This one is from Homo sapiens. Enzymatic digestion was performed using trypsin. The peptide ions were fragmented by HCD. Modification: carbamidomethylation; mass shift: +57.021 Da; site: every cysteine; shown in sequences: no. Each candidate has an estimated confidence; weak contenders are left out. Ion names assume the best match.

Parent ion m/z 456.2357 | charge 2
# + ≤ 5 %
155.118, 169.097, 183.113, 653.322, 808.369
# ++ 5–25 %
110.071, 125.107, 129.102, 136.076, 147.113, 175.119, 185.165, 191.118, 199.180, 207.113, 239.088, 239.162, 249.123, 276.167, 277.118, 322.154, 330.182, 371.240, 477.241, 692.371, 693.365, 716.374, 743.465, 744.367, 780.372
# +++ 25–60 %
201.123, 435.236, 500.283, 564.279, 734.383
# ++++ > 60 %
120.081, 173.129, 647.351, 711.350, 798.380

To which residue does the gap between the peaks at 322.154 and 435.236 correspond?
Gap: 113.082 | Match: leucine or isoleucine (L/I) | Residue mass: 113.084

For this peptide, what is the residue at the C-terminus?
Arginine (R).

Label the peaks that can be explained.
175.119: y_1 +R, 322.154: y_2 +M(+15.99), 435.236: y_3 +L, 564.279: y_4 +E, 711.350: y_5 +F, 798.380: y_6 +S, 201.123: b_2 +IS, 371.240: y_3-CH4SO, 500.283: y_4-CH4SO, 647.351: y_5-CH4SO, 734.383: y_6-CH4SO, 780.372: y_6-H2O, 183.113: b_2-H2O, 330.182: b_3-H2O, 173.129: a_2, 249.123: int(FE-CO), 277.118: int(FE), 120.081: immonium F

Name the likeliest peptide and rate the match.
ISFELM(+15.99)R
Reliability: high